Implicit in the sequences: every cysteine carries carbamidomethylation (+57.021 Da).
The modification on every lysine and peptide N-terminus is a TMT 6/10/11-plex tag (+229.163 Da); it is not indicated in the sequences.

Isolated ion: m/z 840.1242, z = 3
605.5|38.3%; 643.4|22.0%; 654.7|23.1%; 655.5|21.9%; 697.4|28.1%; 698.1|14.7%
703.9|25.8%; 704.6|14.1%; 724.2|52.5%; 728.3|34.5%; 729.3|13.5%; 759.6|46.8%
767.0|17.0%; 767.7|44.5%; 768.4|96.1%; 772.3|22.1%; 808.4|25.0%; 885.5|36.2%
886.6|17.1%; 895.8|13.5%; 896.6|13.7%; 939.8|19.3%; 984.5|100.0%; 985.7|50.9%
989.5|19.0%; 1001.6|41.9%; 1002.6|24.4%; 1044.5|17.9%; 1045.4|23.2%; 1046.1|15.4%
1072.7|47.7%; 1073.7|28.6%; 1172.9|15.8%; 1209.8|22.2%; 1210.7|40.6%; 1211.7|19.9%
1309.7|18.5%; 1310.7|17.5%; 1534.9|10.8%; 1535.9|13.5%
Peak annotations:
mz,ion
728.3,y6
1001.6,y8 +CL
1072.7,y9 +A
1209.8,y10 +H
605.5,y10(2+)
1534.9,y13 +PEV
767.7,y13(2+)
643.4,b4
772.3,b5 +E
885.5,b6 +L
984.5,b7 +V
1210.7,b9 +PE
1309.7,b10 +V
724.2,b11(2+) +H
759.6,b12(2+) +A
895.8,b14(2+) +CL
1172.9,b19(2+)
808.4,y14-H2O(2+)
729.3,y6 M+1
886.6,b6 M+1
985.7,b7 M+1
1002.6,y8 M+1
1073.7,y9 M+1
1211.7,b9 M+1
1310.7,b10 M+1
Top hit: QLGDELVPEVHACLPTLLER
Assignment confidence: almost certain
Modified residues: only the fixed ones | Molecular formula: C108[13C]4H185N28[15N]O34S | Precursor mass error: +1.7 ppm | Explained intensity: 69% | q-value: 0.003 | From protein: Cullin-associated NEDD8-dissociated protein 1 (PAPYR_1660, A0ABQ8UUC3) | Observed mass: 2517.351 Da | Order not shown by the fragments: Q1-D4, P8-E9, C13-L14, P15-E19

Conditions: Material from Paratrimastix pyriformis was analysed. Sample details: material: cells; tmt channels: differential centrifugation subcellular fractions (LOPIT). The protease used was trypsin. Peptides were fragmented with CID and the spectra were recorded on Orbitrap Fusion. Fragment m/z values are accurate only to about 0.5.